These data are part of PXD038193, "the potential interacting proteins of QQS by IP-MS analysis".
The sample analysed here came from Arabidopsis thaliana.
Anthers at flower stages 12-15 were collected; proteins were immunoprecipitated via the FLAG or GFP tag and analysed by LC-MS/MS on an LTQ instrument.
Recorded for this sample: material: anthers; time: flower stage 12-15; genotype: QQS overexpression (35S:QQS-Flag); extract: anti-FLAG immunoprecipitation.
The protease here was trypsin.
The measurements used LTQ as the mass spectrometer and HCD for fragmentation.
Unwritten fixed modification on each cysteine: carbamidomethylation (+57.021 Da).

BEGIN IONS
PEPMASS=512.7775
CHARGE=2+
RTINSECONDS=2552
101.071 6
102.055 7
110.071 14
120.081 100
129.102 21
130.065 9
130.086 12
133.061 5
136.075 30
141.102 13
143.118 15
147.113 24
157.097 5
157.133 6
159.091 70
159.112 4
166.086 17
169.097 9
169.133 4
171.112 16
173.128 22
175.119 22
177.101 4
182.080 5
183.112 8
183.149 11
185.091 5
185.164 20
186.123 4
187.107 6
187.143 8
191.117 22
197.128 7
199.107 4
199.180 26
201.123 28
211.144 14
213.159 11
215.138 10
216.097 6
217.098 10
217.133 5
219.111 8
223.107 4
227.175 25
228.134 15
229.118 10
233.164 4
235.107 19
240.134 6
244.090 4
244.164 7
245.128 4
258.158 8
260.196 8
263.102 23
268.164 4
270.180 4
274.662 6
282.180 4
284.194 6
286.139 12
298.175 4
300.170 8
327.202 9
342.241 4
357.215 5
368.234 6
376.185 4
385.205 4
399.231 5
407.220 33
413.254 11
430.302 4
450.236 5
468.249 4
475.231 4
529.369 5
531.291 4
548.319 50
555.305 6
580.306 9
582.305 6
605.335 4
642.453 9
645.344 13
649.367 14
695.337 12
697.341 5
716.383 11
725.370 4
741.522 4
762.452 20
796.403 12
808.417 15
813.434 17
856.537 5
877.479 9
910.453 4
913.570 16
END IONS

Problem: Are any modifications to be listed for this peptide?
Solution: Modifications to report: none.

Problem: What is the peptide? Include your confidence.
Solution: FDLTPLYR (prob. 99%)

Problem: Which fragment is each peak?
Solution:
- 120.081: imm. F
- 136.075: imm. Y
- 175.119: y1
- 235.107: a2
- 263.102: b2
- 274.662: y4++
- 376.185: b3
- 531.291: y4-NH3
- 548.319: y4
- 649.367: y5
- 762.452: y6
- 877.479: y7

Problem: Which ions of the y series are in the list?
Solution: y1, y4, y5, y6 and y7.

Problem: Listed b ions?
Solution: b2 and b3.

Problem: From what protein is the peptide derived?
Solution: Exocyst complex component SEC15A (SEC15A, Q9LXX6), residues 269 to 276; it is shared, with other genes numbering 6.